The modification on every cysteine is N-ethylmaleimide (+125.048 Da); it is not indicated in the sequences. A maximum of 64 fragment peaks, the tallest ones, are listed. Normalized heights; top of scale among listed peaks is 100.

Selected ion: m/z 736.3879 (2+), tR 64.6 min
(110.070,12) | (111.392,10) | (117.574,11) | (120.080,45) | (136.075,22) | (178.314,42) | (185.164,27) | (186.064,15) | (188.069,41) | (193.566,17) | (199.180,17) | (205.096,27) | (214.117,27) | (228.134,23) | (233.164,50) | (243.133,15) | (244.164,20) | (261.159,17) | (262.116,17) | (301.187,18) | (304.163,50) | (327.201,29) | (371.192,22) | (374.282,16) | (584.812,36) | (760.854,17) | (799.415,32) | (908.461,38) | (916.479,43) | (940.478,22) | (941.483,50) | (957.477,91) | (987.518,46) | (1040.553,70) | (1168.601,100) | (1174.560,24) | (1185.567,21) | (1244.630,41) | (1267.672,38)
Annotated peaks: 205.10 is y1; 304.16 is y2; 940.48 is y8; 261.16 is b2; 941.48 is b9; 1040.55 is b10; 1168.60 is b11; 584.81 is b11^2; 1267.67 is b12; 233.16 is a2; 228.13 is int(QV); 327.20 is int(VQV); 110.07 is imm H; 120.08 is imm F
Putative IDs: {"FIAVTHGSQVQVW": "99%"}
Modifications: none
Elemental formula: C69H102N18O18
Calculated monoisotopic mass: 1470.7619 Da
Mass error: -0.5 ppm
Explained intensity: 45%
Cleavages seen: 6 of 12
Precursor neutral mass: 1470.761 Da
Residues whose order the peaks leave open: F1-I2, A3-T5, H6-Q9

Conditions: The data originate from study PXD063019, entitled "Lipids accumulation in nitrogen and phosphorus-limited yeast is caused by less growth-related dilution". The study's record names Yarrowia lipolytica and Rhodotorula toruloides. The sample: strain: IFO0880; material: cells; method: label-free data-dependent acquisition, Orbitrap Fusion Lumos. Enzyme: trypsin. Fragmentation: HCD.